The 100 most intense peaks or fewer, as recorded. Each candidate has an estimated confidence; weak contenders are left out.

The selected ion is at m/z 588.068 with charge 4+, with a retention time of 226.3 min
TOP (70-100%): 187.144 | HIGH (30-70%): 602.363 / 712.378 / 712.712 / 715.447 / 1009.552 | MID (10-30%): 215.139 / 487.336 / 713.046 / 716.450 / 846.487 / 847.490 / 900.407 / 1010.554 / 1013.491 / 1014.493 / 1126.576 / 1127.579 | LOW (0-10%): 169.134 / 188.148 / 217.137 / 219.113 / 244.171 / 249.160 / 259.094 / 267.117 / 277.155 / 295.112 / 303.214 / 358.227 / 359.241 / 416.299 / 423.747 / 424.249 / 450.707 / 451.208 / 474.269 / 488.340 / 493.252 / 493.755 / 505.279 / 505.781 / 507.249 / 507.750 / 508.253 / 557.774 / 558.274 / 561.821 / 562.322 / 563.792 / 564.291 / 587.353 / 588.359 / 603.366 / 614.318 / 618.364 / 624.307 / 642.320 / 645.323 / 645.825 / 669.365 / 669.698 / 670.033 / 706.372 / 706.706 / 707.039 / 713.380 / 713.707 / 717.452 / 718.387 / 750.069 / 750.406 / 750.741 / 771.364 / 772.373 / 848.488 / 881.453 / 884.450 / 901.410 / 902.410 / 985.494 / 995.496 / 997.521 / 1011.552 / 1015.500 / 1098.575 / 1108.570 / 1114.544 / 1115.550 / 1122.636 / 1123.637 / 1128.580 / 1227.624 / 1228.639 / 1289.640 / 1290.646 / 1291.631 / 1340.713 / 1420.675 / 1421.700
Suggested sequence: TIEDRIQEEILYMLDALRK
Confidence in the match: firm, 99%
Modified residues: none | Calculated monoisotopic mass: 2348.2410 Da | Matched intensity: 69% | Bonds covered: 13 of 18 | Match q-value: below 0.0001 | Protein: Cytochrome P450 2C70 (Cyp2c70, Q91W64) | Position in protein: 140-158 | Organism: Mus musculus | Order not shown by the fragments: D4-E8, R18-K19
Ion assignments:
a2	187.144
a2 13C	188.148
b2	215.139
y4++	244.171
internal LY-CO	249.160
internal EE	259.094
internal YM-CO	267.117
internal LY	277.155
internal YM	295.112
y2	303.214
y6++	358.227
y3	416.299
y7++	423.747
y7++ 13C	424.249
y4	487.336
y4 13C	488.340
b8++	493.252
b8++ 13C	493.755
y8++	505.279
y8++ 13C	505.781
b9++	557.774
b9++ 13C	558.274
y9++	561.821
y9++ 13C	562.322
y5	602.363
y5 13C	603.366
b10++	614.318
y10++	618.364
y16+++	669.365
y16+++ 13C	669.698
y16+++ 13C2	670.033
y17+++	712.378
y17+++ 13C	712.712
y17+++ 13C2	713.046
y17+++ 13C3	713.380
y6	715.447
y6 13C	716.450
y6 13C2	717.452
y18+++	750.069
y18+++ 13C	750.406
y18+++ 13C2	750.741
y7	846.487
y7 13C	847.490
y7 13C2	848.488
b8	985.494
y8	1009.552
y8 13C	1010.554
y8 13C2	1011.552
b9	1114.544
b9 13C	1115.550
y9	1122.636
y9 13C	1123.637
b10	1227.624
b11	1340.713

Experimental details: Species: Mus musculus. Conditions of this sample: material: primary hepatocytes; genotype: liver-specific Cluh knockout. Proteins were subjected to digestion with trypsin. Tandem mass spectra were obtained on Q Exactive by means of HCD fragmentation.